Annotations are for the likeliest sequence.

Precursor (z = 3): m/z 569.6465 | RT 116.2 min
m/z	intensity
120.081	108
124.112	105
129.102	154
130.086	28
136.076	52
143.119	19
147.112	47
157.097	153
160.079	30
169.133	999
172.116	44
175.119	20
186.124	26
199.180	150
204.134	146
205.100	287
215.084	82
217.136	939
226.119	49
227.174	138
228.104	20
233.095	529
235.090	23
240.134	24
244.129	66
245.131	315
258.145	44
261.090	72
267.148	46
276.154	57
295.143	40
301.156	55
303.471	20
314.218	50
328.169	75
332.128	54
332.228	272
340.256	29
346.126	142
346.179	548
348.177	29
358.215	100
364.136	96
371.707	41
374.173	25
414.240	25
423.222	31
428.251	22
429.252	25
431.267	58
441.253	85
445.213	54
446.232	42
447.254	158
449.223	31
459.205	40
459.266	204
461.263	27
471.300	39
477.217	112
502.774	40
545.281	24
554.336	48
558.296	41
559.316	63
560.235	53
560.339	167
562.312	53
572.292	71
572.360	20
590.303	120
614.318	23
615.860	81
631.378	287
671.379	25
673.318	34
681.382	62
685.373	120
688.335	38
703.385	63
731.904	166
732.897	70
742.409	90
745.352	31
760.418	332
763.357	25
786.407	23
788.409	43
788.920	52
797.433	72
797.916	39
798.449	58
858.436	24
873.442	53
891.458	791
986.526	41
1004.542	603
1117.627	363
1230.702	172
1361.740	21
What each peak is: a2 at 217.136 | y8 at 891.458 | y9 at 1004.542 | b3 at 346.179 | internal-MT at 233.095 | y10 at 1117.627 | y7 at 760.418 | b2 at 245.131 | internal-MT-CO at 205.100 | y6 at 631.378 | y3 at 332.228 | internal-TMLL at 459.266 | y11 at 1230.702 | y5 at 560.339 | y13++ at 731.904 | y4 at 447.254 | y1-H2O at 129.102 | internal-LL-CO at 199.180 | y2 at 204.134 | internal-MTM-H2O at 346.126 | internal-LL at 227.174 | b6-H2O at 685.373 | b5 at 590.303 | b4 at 477.217 | internal-MLL at 358.215 | internal-MTM at 364.136 | y7-H2O at 742.409 | internal-MT-H2O at 215.084 | y11++ at 615.860 | b3-H2O at 328.169 | internal-ME at 261.090 | b5-H2O at 572.292 | internal-DK at 244.129 | y10++ at 559.316 | b6 at 703.385 | y12++ at 681.382 | internal-IMEA at 445.213 | internal-MEA at 332.128 | y8-H2O at 873.442 | y3-H2O at 314.218 | y1 at 147.112 | y14-H2O++ at 788.409 | y8++ at 446.232 | y9-H2O at 986.526 | y7-H2O++ at 371.707 | y9++ at 502.774 | b4-H2O at 459.205 | internal-MLLI at 471.300 | a4 at 449.223 | internal-LLI at 340.256 | y1-NH3 at 130.086 | y2-H2O at 186.124 | internal-IME at 374.173 | internal-ALDK at 428.251 | y12 at 1361.740
Top candidate: IMTMLLIMEALDKGK
Reliability: very high
Could also be: none
Modifications: none
Chemical formula: C75H135N17O21S3
Intensity explained: 75%
Bonds covered: 13 of 14
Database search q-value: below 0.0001
Protein: serine-type D-Ala-D-Ala carboxypeptidase (BATR1942_10020, A0ABM5LYH5)
Protein positions: 68-82
Species: Bacillus atrophaeus
Order taken from the database: I1-M2

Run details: Origin (species): Bacillus atrophaeus ATCC 9372. The sample: strain: ATCC 9372; material: spores; extract: SDS-PAGE single band, trypsin digest. The digest was prepared with trypsin. MS used: Q Exactive HF.